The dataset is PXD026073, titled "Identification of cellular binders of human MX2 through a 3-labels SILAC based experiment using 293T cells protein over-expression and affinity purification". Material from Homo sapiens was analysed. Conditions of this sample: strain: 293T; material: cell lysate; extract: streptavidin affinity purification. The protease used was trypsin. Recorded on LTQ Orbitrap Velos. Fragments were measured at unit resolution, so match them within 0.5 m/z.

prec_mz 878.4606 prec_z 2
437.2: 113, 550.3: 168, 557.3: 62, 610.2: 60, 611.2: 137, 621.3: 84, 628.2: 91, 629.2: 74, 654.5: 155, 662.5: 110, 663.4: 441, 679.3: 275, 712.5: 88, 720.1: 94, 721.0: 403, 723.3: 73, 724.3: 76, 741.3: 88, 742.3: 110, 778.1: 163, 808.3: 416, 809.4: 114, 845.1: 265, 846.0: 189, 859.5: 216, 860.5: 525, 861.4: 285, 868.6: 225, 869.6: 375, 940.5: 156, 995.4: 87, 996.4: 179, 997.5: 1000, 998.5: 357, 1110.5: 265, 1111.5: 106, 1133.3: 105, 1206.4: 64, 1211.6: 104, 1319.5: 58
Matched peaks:
437.2,y3 +QQR[Label:13C(6)]
550.3,y4 +I
679.3,y5 +E
808.3,y6 +E
940.5,y7 +K[Label:2H(4)]
997.5,y8 +G
1110.5,y9 +I
1211.6,y10 +T
663.4,y11^2 +N
721.0,y12^2 +D
1206.4,b11
1319.5,b12 +I
724.3,b13^2 +Q
654.5,y11-H2O^2
628.2,b6-H2O
741.3,b7-H2O
742.3,b7-NH3
869.6,precursor-H2O^2
809.4,y6+i
998.5,y8+i
1111.5,y9+i
Proposed peptide: LSDDNTIGK[Label:2H(4)]EEIQQR[Label:13C(6)]
Match confidence: 99%
PTMs: a SILAC label on K9 and a heavy SILAC label on R15 | Elemental formula: C65[13C]6H116[2H]4N22O29 | Precursor mass error: +1.3 ppm | Explained intensity: 62% | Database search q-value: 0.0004 | Organism: Homo sapiens | Order not shown by the fragments: L1-D3, Q14-R15